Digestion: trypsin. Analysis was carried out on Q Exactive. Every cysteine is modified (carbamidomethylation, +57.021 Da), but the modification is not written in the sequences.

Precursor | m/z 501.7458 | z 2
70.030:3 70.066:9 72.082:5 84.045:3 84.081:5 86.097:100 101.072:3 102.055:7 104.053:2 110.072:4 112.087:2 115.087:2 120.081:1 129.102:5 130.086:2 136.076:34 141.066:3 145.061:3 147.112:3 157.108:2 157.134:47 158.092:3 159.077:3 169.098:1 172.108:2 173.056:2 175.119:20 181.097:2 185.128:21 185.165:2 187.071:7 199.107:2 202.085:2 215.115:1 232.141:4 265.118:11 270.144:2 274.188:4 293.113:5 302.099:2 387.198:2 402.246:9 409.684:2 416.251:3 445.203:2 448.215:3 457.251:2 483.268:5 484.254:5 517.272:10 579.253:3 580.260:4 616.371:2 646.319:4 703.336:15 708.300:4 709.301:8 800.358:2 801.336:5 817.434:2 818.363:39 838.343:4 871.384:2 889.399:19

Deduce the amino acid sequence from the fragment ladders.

At charge 2+, a precursor m/z of 501.7458 gives a neutral mass of 1001.477 Da.

From the C-terminus, the y series, with water plus one proton (19.018) as its origin:
y1 175.119: +156.101 = R
y2 274.188: +99.069 = V
y3 402.246: +128.058 = Q
y4 517.272: +115.026 = D
y5 646.319: +129.047 = E
y6 703.336: +57.017 = G
y7 818.363: +115.027 = D
y8 889.399: +71.036 = A
Remainder from the last y ion to MH+: 113.09 = L/I

Peptide match LADGEDQVR; calc. mass 1001.478 Da. Caveat: nothing in these steps tells L from I.

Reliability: 99%
Annotated peaks: 72.082: imm. V, 84.045: imm. E-H2O, 86.097: imm. L/I, 101.072: imm. Q, 102.055: imm. E, 112.087: imm. R-NH3, 145.061: internal DG-CO, 157.108: y1-H2O, 157.134: a2, 158.092: y1-NH3, 159.077: internal AD-CO, 173.056: internal DG, 175.119: y1, 185.128: b2, 187.071: internal AD, 274.188: y2, 302.099: internal DGE, 402.246: y3, 409.684: y7^2+, 445.203: y8^2+, 517.272: y4, 646.319: y5, 703.336: y6, 800.358: y7-H2O, 801.336: y7-NH3, 818.363: y7, 871.384: y8-H2O, 889.399: y8